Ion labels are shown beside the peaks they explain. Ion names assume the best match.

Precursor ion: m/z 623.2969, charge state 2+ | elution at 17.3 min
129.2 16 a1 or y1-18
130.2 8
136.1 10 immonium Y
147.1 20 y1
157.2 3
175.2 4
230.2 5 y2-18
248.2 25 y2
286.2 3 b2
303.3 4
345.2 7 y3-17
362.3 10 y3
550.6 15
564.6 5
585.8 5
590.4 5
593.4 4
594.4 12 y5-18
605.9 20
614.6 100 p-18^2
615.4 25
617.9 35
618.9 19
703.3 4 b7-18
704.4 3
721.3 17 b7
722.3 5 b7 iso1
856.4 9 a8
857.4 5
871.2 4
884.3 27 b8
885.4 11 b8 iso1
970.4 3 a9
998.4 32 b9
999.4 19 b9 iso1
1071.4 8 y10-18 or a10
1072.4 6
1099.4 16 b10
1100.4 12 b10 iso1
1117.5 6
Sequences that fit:
#1 REFSGGSYNTK	0.99
Mods: none; Mass error: +0.5 ppm; Matched intensity: 68%; Species: Mus musculus; Order taken from the database: R1-E2, F3-S7

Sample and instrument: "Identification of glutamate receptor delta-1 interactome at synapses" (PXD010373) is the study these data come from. Organism(s): Mus musculus. Sample details: strain: Swiss; material: brain synaptic membrane fraction; time: postnatal day 15; extract: immunoprecipitation, on-bead tryptic digest. Peptides were produced with trypsin as the protease. Acquisition details: instrument Orbitrap Fusion Lumos, fragmentation HCD. MS2 resolution: low (0.5 m/z tolerance).